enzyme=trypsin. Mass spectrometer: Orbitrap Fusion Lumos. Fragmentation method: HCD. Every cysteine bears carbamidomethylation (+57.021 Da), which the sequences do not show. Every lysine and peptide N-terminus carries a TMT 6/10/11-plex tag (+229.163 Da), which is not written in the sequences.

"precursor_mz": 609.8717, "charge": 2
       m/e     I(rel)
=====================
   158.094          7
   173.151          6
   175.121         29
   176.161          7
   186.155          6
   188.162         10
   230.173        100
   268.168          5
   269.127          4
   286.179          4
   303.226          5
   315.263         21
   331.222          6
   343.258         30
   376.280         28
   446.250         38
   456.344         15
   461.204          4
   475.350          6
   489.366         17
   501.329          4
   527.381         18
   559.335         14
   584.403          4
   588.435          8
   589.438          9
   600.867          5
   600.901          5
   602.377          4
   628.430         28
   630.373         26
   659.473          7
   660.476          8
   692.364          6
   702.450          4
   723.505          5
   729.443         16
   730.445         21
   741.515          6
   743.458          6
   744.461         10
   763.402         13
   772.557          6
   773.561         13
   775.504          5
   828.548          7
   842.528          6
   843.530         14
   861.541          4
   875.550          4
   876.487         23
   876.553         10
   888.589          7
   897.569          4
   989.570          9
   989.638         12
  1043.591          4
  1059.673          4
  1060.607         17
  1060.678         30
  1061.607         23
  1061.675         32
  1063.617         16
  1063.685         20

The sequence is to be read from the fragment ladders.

The precursor is at m/z 609.8717, its charge is 2+, and its neutral mass is 1217.729 Da.

y ions: C-terminus first, starting mass water plus a proton (19.018):
y1 175.121: +156.103 = R
y(n) 692.364: +517.243 = a gap, left open
y(n) 763.402: +71.038 = A
y(n) 876.487: +113.085 = L/I
End of the y ladder to MH+: 342.25 = L/I with the terminal +229.16

Reading the b ions from the N-terminus, with a proton (1.007) as the start:
b1 343.258: +342.251 = L/I with the terminal +229.16
b2 456.344: +113.086 = L/I
b3 527.381: +71.037 = A
b4 628.430: +101.049 = T
b5 741.515: +113.085 = L/I
b6 828.548: +87.033 = S
MH+ - H2O - last b ion: 372.18 = tentatively W + W

Given the precursor mass, the b ion at 828.548 and the y ion at 175.121 break bonds that are 216.07 apart: a gap that may be D + T, or E + S (this step gives no order)

These singly charged ions give only part of the sequence: LLATLS<216.07>R. Each L may be isoleucine.

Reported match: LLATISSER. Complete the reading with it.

216.07: SE, 216.075 by calculation
The whole peptide comes to 1217.718 Da, against 1217.729 measured.

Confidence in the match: high, 99%
What each peak is:
  175.121 y1
  692.364 y6
  763.402 y7
  876.487 y8
  343.258 b1
  456.344 b2
  527.381 b3
  628.430 b4
  741.515 b5
  828.548 b6
  158.094 y1-NH3
  461.204 y4-NH3
  723.505 b5-H2O
  897.569 b7-H2O
  315.263 a1
  600.867 precursor-H2O++
  268.168 internal-LAT-H2O
  286.179 internal-LAT
  230.173 tag ion